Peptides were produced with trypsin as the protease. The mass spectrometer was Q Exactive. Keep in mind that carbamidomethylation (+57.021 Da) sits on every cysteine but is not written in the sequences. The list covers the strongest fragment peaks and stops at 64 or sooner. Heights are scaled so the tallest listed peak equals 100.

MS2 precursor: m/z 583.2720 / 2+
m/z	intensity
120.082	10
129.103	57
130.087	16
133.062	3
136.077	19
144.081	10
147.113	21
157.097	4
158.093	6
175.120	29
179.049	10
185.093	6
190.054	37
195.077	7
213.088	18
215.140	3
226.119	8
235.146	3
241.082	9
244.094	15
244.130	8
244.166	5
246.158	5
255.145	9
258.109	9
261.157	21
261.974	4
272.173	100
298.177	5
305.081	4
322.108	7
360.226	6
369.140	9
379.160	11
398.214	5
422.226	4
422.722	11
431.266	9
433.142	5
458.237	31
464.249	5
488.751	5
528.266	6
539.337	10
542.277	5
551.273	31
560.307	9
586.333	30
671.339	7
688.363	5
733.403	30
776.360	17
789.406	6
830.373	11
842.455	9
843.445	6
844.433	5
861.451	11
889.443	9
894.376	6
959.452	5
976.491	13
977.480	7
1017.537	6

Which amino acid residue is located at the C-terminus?
R (arginine).

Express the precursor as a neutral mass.
1164.529 Da [(m/z − 1.00728) × 2].

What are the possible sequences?
(ac)-M(ox)DQFKGEPR - firm, 99%

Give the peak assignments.
120.082 = imm F, 158.093 = y1-NH3, 175.120 = y1, 190.054 = b1, 241.082 = b2-CH4SO, 244.094 = DQ internal, 255.145 = y2-NH3, 272.173 = y2, 305.081 = b2, 369.140 = b3-CH4SO, 422.226 = y7-H2O^2, 422.722 = y7-NH3^2, 433.142 = b3, 458.237 = y4, 488.751 = y8^2, 551.273 = prec-CH4SO^2, 586.333 = y5, 733.403 = y6, 830.373 = b7-CH4SO, 843.445 = y7-H2O, 844.433 = y7-NH3, 861.451 = y7, 894.376 = b7, 959.452 = y8-NH3, 976.491 = y8